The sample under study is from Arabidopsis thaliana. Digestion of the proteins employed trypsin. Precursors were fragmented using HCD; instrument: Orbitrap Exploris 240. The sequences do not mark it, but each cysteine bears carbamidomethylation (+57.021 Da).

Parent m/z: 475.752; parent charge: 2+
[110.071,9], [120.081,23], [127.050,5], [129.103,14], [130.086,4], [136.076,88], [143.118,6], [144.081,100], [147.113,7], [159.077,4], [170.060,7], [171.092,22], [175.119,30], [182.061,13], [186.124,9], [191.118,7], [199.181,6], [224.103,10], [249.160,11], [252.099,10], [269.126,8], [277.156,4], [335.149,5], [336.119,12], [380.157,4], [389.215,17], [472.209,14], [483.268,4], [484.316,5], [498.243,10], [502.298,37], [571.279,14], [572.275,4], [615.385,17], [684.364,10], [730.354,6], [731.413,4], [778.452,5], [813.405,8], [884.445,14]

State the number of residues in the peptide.
It has 8 residues.

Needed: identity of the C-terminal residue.
That is arginine (R).

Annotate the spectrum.
  175.12 y1 +R
  389.22 y3 +VD
  502.30 y4 +I
  615.39 y5 +L
  778.45 y6 +Y
  336.12 b3 +GDY
  136.08 imm(Y)

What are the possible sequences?
1) GDYLIVDR (confidence 99%)

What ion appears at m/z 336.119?
The peak at m/z 336.119 is assigned to b3, which represents the first 3 residues (GDY), charge 1+.

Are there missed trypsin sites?
No site was missed.

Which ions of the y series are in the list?
y1, y3, y4, y5 and y6.

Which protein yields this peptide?
Probable plastid-lipid-associated protein 11, chloroplastic (PAP11, O81304), residues 195 to 202 (shared; other genes: 1).